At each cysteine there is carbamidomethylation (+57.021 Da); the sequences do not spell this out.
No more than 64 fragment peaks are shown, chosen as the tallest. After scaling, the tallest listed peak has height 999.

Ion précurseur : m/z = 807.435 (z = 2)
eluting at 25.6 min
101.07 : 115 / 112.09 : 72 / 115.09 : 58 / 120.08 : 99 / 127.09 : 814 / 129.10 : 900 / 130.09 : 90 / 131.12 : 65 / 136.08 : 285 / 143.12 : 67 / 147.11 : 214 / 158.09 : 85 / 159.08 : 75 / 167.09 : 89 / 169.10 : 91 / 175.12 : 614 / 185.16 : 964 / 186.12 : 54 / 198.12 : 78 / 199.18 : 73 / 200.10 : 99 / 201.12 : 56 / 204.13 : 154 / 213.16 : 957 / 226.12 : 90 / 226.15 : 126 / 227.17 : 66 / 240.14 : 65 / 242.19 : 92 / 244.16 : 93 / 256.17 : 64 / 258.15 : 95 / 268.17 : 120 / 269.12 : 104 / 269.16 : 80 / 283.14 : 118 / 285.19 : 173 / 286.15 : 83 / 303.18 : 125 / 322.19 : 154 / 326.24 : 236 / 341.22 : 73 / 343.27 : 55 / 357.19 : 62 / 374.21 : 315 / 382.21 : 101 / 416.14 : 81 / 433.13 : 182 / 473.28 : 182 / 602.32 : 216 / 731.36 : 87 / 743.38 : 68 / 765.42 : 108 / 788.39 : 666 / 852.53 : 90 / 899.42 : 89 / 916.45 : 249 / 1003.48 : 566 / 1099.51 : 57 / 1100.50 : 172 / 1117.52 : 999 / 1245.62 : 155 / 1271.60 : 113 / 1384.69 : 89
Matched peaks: {"Q immonium": 101.07, "R-NH3 immonium": 112.09, "a1": 115.09, "y1-NH3": 158.09, "y1": 175.12, "b2": 256.17, "y2-NH3": 286.15, "y2": 303.18, "y3-NH3": 357.19, "y3": 374.21, "y4": 473.28, "y5": 602.32, "y6": 731.36, "y7": 788.39, "y8-NH3": 899.42, "y8": 916.45, "y9": 1003.48, "y10-H2O": 1099.51, "y10-NH3": 1100.50, "y10": 1117.52, "y11": 1245.62}
Putative peptide: (+43.01)-VILKNSQGEEVAQR (very high, 98%)
Molecular formula: C67H116N22O24
Theoretical neutral mass: 1612.8533 Da
Intensity explained: 39%
Backbone bonds with an ion: 12 of 13
Protein's organism: Homo sapiens
Precursor neutral mass: 1612.855 Da
Residues whose order the peaks leave open: V1-I2

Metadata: Sample: Homo sapiens. Conditions of this sample: clinical group: histologically normal; time: adult; material: CD4+ T cells; extract: SDS-PAGE gel protein fractionation; method: gel fractionation, LTQ Orbitrap Velos; fraction: 11. The proteins had been digested by trypsin. MS2 fragmentation method: HCD.